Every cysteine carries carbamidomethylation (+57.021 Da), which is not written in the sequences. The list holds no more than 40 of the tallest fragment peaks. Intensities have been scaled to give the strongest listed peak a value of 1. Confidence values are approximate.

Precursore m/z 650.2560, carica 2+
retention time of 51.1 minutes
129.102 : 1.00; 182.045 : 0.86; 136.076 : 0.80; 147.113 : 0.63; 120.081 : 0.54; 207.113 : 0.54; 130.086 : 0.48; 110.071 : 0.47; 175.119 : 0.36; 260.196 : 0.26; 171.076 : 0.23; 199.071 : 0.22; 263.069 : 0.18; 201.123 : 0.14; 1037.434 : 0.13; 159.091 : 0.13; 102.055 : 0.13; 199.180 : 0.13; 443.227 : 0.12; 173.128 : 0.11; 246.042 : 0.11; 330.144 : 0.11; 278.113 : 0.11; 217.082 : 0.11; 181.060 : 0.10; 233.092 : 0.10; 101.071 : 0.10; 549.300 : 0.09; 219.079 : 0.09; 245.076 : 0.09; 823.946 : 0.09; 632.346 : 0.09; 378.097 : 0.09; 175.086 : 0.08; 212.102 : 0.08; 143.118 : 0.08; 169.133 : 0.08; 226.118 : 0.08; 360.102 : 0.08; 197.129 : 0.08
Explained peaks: 102.055 [E immonium], 129.102 [y1-H2O], 130.086 [y1-NH3], 147.113 [y1], 159.091 [W immonium], 199.071 [b2-CH4SO], 260.196 [y2], 263.069 [b2], 360.102 [int(DDE)], 378.097 [b3], 549.300 [y4], 1037.434 [y8]
Peptide: DM(ox)DDEESW(ox)IK
Est. probability: 0.75
Alternative assignments: something else (confidence 0.25)
Precursor neutral mass: 1298.497 Da

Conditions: The sample derives from Homo sapiens. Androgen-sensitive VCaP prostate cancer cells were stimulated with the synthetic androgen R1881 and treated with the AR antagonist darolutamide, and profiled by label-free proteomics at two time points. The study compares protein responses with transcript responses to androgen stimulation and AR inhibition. The sample: strain: VCaP; material: prostate cancer cell line. The peptides come from proteins digested with trypsin. Instrument: Q Exactive Plus (fragmentation by HCD).